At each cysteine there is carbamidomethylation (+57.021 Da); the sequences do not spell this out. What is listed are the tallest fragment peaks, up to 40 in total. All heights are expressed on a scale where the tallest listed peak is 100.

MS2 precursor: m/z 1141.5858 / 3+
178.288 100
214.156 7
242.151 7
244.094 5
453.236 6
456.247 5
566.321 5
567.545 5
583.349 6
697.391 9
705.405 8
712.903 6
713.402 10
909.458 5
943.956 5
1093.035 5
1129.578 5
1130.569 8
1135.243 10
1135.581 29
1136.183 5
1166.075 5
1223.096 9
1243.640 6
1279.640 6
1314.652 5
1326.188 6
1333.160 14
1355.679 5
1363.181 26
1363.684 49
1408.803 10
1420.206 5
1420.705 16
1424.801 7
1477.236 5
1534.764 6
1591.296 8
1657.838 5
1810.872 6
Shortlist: {"QILDLNPALNFVCIDVAN(+0.98)GYSEHFVQFVAK": "40%", "QILDLNPALNFVCIDVANGYSEHFVQ(+0.98)FVAK": "15%", "QILDLNPALN(+0.98)FVCIDVANGYSEHFVQFVAK": "10%"}
Positional isomers that this scan does not fully resolve.
Peak labels under the best match: 214.156 -> a2, 242.151 -> b2, 244.094 -> internal AN(+0.98)G, 453.236 -> b4-NH3, 456.247 -> internal LDLN, 566.321 -> b5-NH3, 583.349 -> b5, 697.391 -> b6, 1135.581 -> precursor-H2O+++, 1166.075 -> y20++, 1223.096 -> y21++, 1279.640 -> y22++, 1363.684 -> y24++, 1420.705 -> y25++, 1477.236 -> y26++, 1534.764 -> y27++, 1591.296 -> y28++

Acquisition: The sample under study is from Escherichia coli. The proteins were cleaved with trypsin. The peptide ions were fragmented by HCD; the mass spectrometer was Orbitrap Fusion Lumos.